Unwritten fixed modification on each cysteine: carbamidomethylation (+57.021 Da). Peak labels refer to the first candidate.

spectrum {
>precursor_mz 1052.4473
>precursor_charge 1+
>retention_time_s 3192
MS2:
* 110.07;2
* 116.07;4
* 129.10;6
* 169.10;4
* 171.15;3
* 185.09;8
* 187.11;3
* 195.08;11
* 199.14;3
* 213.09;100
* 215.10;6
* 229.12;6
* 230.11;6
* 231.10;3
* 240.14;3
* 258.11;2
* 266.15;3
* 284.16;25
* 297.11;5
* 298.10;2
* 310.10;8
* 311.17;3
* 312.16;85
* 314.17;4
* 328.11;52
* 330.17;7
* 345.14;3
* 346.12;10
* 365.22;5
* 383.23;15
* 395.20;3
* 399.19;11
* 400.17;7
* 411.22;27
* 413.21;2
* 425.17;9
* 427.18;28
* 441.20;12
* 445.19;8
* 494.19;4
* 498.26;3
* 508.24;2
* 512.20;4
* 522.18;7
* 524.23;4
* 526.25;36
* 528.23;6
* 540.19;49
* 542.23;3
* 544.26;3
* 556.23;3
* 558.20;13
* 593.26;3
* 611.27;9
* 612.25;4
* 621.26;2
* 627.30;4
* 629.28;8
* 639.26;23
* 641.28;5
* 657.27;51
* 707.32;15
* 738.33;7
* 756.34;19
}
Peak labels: 231.10 (b2) | 297.11 (y2) | 312.16 (int. PDV) | 314.17 (int. DVV) | 328.11 (int. DPD) | 346.12 (b3) | 411.22 (int. PDVV) | 425.17 (b4-H2O) | 427.18 (int. DPDV) | 526.25 (int. PDVVD) | 540.19 (b5-H2O) | 558.20 (b5) | 629.28 (a6) | 639.26 (b6-H2O) | 657.27 (b6) | 707.32 (y6) | 738.33 (b7-H2O) | 756.34 (b7)
Sequences that fit:
- ETDPDVVDY	0.99
Molecular formula: C45H65N9O20
Theoretical neutral mass: 1051.4346 Da
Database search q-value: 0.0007
Precursor neutral mass: 1051.440 Da
Residues whose order the peaks leave open: E1-T2, P4-D5, D8-Y9

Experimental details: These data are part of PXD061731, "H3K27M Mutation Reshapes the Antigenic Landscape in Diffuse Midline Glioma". Sample species: Homo sapiens. Sample conditions: strain: BT245; material: cells; genotype: H3K27M knockout (mutant H3F3A allele disrupted); health: diffuse midline glioma, H3K27-altered; treatment: untreated; medium: tumour stem medium; extract: HLA class I immunoprecipitation (W6/32). Prep note: protease digestion skipped. Mass spectrometer: Orbitrap Exploris 480. Fragmentation method: HCD.